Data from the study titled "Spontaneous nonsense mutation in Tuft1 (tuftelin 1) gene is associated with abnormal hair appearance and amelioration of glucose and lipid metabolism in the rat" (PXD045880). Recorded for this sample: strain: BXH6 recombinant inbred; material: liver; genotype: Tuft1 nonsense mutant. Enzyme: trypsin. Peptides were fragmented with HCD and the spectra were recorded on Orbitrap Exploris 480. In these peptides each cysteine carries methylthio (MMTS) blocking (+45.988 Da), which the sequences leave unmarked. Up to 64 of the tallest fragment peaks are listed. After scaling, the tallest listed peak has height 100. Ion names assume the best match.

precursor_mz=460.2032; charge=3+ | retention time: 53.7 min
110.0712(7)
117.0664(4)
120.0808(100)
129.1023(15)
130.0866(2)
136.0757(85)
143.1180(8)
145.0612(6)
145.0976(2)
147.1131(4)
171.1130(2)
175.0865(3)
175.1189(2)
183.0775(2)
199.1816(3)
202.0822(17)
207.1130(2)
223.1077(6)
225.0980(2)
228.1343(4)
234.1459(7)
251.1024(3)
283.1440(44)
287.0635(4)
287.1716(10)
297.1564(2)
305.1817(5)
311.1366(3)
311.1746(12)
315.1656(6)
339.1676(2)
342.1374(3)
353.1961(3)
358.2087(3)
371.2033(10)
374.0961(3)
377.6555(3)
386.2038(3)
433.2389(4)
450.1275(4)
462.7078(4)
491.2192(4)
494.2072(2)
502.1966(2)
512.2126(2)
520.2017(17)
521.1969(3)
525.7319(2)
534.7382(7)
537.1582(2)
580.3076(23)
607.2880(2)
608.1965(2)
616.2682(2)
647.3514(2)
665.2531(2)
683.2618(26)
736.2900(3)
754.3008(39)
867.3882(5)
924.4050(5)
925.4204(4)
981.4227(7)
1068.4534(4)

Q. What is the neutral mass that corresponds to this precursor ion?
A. 1377.588 Da, i.e. (m/z − 1.00728) × 3.

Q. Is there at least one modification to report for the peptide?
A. No modification to report.

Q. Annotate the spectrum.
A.
| m/z | ion |
|---|---|
| 147.1131 | y1 |
| 234.1459 | y2 |
| 371.2033 | y3 |
| 520.2017 | y4 |
| 683.2618 | y5 |
| 342.1374 | y5(2+) |
| 754.3008 | y6 |
| 377.6555 | y6(2+) |
| 867.3882 | y7 |
| 924.4050 | y8 |
| 462.7078 | y8(2+) |
| 981.4227 | y9 |
| 491.2192 | y9(2+) |
| 1068.4534 | y10 |
| 534.7382 | y10(2+) |
| 616.2682 | y11(2+) |
| 311.1366 | b2 |
| 512.2126 | b5 |
| 129.1023 | y1-H2O |
| 130.0866 | y1-NH3 |
| 353.1961 | y3-H2O |
| 502.1966 | y4-H2O |
| 665.2531 | y5-H2O |
| 736.2900 | y6-H2O |
| 525.7319 | y10-H2O(2+) |
| 494.2072 | b5-H2O |
| 607.2880 | b6-H2O |
| 283.1440 | a2 |
| 117.0664 | int SG-CO |
| 143.1180 | int GL-CO |
| 145.0612 | int SG |
| 171.1130 | int GL |
| 202.0822 | int SGG |
| 223.1077 | int YS-CO |
| 225.0980 | int HS |
| 228.1343 | int GGL |
| 251.1024 | int YS |
| 287.0635 | int CH |
| 315.1656 | int SGGL |
| 374.0961 | int CHS |
| 450.1275 | int YCH |
| 537.1582 | int YCHS |
| 110.0712 | imm(H) |
| 120.0808 | imm(F) |
| 136.0757 | imm(Y) |

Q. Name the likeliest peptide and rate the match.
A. FYSGGLAYCHSK 99%

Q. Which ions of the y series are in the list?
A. y1, y2, y3, y4, y5, y6, y7, y8, y9, y10 and y11.

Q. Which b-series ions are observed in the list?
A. b2 and b5.